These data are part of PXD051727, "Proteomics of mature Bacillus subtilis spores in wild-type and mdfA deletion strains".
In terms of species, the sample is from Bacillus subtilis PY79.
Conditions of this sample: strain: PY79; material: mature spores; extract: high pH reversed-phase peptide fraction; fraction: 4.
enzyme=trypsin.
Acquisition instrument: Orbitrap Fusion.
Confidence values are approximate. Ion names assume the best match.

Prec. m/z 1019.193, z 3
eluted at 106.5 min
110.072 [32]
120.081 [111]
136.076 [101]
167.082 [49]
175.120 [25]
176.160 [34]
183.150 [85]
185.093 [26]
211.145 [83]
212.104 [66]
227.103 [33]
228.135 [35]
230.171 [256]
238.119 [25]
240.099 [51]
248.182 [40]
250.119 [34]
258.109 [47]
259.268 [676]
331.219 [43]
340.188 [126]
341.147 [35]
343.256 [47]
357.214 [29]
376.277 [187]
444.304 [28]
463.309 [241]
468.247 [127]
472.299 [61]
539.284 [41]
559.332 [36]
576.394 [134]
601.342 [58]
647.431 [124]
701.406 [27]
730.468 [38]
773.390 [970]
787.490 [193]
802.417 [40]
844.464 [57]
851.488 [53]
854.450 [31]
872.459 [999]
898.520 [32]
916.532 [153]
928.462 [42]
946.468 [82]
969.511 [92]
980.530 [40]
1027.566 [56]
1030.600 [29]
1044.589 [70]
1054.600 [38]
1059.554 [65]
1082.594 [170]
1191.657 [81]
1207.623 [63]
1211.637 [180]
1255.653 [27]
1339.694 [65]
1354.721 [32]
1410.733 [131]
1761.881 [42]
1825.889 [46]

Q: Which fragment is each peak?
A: 376.28 [y1], 463.31 [y2], 576.39 [y3], 647.43 [y4], 851.49 [y6], 980.53 [y7], 1255.65 [y9], 343.26 [b1], 472.30 [b2], 601.34 [b3], 773.39 [b5], 872.46 [b6], 969.51 [b7], 1082.59 [b8], 1211.64 [b9], 1339.69 [b10], 1410.73 [b11], 730.47 [y5-CH4SO], 787.49 [y6-CH4SO], 916.53 [y7-CH4SO], 1044.59 [y8-CH4SO], 1191.66 [y9-CH4SO], 1354.72 [y10-CH4SO], 854.45 [b6-H2O], 444.30 [a2], 844.46 [a6], 1054.60 [a8], 183.15 [int PL-CO], 211.15 [int PL], 228.14 [int IN], 240.10 [int EQ-H2O], 258.11 [int EQ], 340.19 [int PLE], 468.25 [int PLEQ], 539.28 [int PLEQA], 120.08 [imm F], 136.08 [imm Y], 230.17 [cleaved tag]

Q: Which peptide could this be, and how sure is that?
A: [TMT6plex]-LEEGDVPLEQAINYFQEGM[Oxidation]ALSK[TMT6plex] (confidence 0.99)

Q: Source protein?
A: Exodeoxyribonuclease 7 small subunit (xseB, P54522), residues 26 to 48.

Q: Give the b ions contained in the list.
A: b1, b2, b3, b5, b6, b7, b8, b9, b10 and b11.

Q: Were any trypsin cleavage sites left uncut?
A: None present.